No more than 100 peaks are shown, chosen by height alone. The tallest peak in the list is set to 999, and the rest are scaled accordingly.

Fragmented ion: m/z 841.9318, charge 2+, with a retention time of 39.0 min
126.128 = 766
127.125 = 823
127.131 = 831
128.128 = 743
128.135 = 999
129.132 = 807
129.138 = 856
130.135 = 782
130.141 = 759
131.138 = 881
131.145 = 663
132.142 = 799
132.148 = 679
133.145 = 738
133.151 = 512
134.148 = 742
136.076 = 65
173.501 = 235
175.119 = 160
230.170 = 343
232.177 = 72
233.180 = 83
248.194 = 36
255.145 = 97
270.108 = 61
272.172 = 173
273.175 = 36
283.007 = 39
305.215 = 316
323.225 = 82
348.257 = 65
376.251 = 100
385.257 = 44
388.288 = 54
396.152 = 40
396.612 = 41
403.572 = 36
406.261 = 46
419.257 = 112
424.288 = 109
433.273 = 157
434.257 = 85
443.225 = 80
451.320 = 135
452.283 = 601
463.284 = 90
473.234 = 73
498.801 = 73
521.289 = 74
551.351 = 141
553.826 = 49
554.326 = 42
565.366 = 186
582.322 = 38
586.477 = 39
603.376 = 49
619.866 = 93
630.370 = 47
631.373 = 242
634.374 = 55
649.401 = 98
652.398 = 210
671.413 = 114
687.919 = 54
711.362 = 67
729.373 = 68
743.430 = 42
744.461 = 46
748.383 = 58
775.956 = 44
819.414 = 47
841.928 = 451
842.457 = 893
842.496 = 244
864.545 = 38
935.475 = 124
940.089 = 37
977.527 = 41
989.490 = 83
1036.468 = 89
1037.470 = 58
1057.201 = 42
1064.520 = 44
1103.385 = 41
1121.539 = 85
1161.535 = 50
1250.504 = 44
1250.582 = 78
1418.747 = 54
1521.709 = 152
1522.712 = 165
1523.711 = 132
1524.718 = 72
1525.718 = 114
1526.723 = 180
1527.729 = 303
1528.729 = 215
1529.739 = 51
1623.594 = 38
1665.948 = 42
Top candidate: (tmtpro)-QEGEAC(cam)GVYIPR, probability 90%
Theoretical neutral mass: 1681.8418 Da; Explained intensity: 66%; Cleavages seen: 9 of 11; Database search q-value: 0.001
Fragment ions:
175.119,y1
272.172,y2
385.257,y3
935.475,y8
1064.520,y9
1121.539,y10
1250.582,y11
433.273,b1
748.383,b4
819.414,b5
1036.468,b7
255.145,y2-NH3
841.928,parent^2+
136.076,imm(Y)
305.215,intact tag
126.128,tag reporter
127.125,tag reporter
127.131,tag reporter
128.128,tag reporter
128.135,tag reporter
129.132,tag reporter
129.138,tag reporter
130.135,tag reporter
130.141,tag reporter
131.138,tag reporter
131.145,tag reporter
132.142,tag reporter
132.148,tag reporter
133.145,tag reporter
133.151,tag reporter
134.148,tag reporter
273.175,y2 13C
1037.470,b7 13C

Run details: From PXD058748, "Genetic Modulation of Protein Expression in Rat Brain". The material is from Rattus norvegicus. Sample conditions: material: whole brain. For digestion, trypsin was used. Acquisition details: instrument Orbitrap Fusion, fragmentation HCD.